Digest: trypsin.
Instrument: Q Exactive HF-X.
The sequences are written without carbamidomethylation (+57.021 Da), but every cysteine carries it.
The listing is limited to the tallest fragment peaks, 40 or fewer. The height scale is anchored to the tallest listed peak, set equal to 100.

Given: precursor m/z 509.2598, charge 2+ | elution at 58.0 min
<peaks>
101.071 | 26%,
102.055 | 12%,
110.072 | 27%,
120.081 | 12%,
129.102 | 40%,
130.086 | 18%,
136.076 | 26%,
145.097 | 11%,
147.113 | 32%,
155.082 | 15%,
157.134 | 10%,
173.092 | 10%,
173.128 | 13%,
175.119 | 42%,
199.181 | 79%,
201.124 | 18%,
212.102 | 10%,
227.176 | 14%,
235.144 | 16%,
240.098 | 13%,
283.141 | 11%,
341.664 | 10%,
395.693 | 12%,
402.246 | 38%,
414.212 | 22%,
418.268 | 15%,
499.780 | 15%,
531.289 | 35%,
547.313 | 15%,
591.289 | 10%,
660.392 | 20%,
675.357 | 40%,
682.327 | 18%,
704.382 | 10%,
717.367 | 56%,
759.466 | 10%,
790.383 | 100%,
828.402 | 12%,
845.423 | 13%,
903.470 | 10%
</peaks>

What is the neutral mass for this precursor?
1016.505 Da, i.e. (m/z − 1.00728) × 2.

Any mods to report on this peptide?
No, none to report.

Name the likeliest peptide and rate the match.
ATQWEGGLR, probability 0.99

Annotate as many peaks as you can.
y1	175.12
y4	402.25
y5	531.29
y6	717.37
y7	845.42
b2	173.09
y7-17	828.40
y7-18^2	414.21
b2-18	155.08
b3-18	283.14
a2	145.10
immonium Q	101.07
immonium E	102.06

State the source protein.
Sulfatase N-terminal domain-containing protein (DPMN_103461, A0A9D4H9T5, Dreissena polymorpha), residues 303 to 311.

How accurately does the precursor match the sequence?
We calculate m/z 509.2592, so the error is +1.1 ppm.

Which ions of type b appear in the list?
b2.